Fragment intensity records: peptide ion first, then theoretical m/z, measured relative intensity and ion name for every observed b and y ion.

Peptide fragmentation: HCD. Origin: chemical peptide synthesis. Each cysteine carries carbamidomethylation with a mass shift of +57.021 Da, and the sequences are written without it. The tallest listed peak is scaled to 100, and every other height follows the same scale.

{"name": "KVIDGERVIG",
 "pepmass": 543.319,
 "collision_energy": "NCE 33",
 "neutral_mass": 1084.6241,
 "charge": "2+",
 "msms": {"228.171": [9, "b2"],"341.255": [5, "b3"],"399.727": [2, "b7(2+)"],"444.293": [4, "y4"],"449.261": [4, "b8(2+)"],"456.282": [4, "b4"],"505.803": [3, "b9(2+)"],"573.336": [3, "y5"],"630.357": [42, "y6"],"642.346": [1, "b6"],"745.384": [42, "y7"],"858.468": [100, "y8"],"897.515": [2, "b8"],"957.536": [39, "y9"]}}

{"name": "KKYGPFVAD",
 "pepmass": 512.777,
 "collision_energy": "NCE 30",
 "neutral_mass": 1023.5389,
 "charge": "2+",
 "msms": {"134.045": [39, "y1"],"205.082": [100, "y2"],"257.197": [11, "b2"],"304.150": [8, "y3"],"361.205": [16, "b6(2+)"],"410.739": [46, "b7(2+)"],"420.261": [10, "b3"],"446.258": [36, "b8(2+)"],"477.282": [6, "b4"],"548.271": [5, "y5"],"574.335": [5, "b5"],"605.293": [5, "y6"],"721.403": [35, "b6"],"768.356": [8, "y7"],"820.472": [77, "b7"],"891.509": [10, "b8"],"896.451": [10, "y8"]}}

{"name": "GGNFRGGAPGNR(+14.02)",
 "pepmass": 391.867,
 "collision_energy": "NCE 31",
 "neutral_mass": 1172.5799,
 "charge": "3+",
 "msms": {"115.050": [17, "b2"],"189.135": [19, "y1"],"229.093": [3, "b3"],"229.130": [100, "y4(2+)"],"303.178": [8, "y2"],"360.199": [83, "y3"],"399.720": [10, "y8(2+)"],"457.252": [98, "y4"],"473.254": [43, "y9(2+)"],"528.289": [5, "y5"],"530.276": [67, "y10(2+)"],"532.263": [13, "b5"],"558.786": [2, "y11(2+)"],"585.310": [2, "y6"],"589.284": [3, "b6"],"642.332": [14, "y7"],"646.306": [14, "b7"],"717.343": [27, "b8"]}}

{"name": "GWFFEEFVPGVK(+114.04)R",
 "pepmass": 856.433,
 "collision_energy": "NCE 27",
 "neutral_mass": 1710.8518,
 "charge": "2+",
 "msms": {"175.119": [3, "y1"],"244.108": [12, "b2"],"391.176": [11, "b3"],"417.257": [5, "y2"],"538.245": [2, "b4"],"573.347": [4, "y4"],"661.349": [2, "y10(2+)"],"667.287": [5, "b5"],"670.399": [100, "y5"],"734.883": [5, "y11(2+)"],"769.468": [19, "y6"],"796.330": [6, "b6"],"916.536": [19, "y7"],"943.398": [9, "b7"],"1042.467": [12, "b8"],"1045.579": [21, "y8"],"1174.621": [18, "y9"],"1321.690": [13, "y10"],"1468.758": [2, "y11"]}}

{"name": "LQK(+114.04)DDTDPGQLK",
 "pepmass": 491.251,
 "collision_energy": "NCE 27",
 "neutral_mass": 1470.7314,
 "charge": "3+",
 "msms": {"147.113": [3, "y1"],"242.150": [11, "b2"],"260.197": [2, "y2"],"271.668": [48, "y5(2+)"],"329.182": [3, "y6(2+)"],"357.674": [2, "b5(2+)"],"388.255": [1, "y3"],"408.198": [4, "b6(2+)"],"445.277": [12, "y4"],"465.712": [7, "b7(2+)"],"484.288": [5, "b3"],"542.330": [100, "y5"],"599.315": [3, "b4"],"615.802": [7, "y10(2+)"],"657.357": [10, "y6"],"679.831": [3, "y11(2+)"],"714.342": [5, "b5"],"758.404": [2, "y7"],"815.389": [4, "b6"],"873.431": [2, "y8"],"930.416": [8, "b7"],"988.458": [1, "y9"]}}

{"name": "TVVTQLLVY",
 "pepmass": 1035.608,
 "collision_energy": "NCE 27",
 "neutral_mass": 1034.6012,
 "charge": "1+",
 "msms": {"201.123": [21, "b2"],"281.150": [3, "y2"],"300.192": [22, "b3"],"401.239": [13, "b4"],"529.298": [30, "b5"],"635.376": [3, "y5"],"642.382": [100, "b6"],"736.424": [2, "y6"],"755.466": [60, "b7"],"854.535": [20, "b8"]}}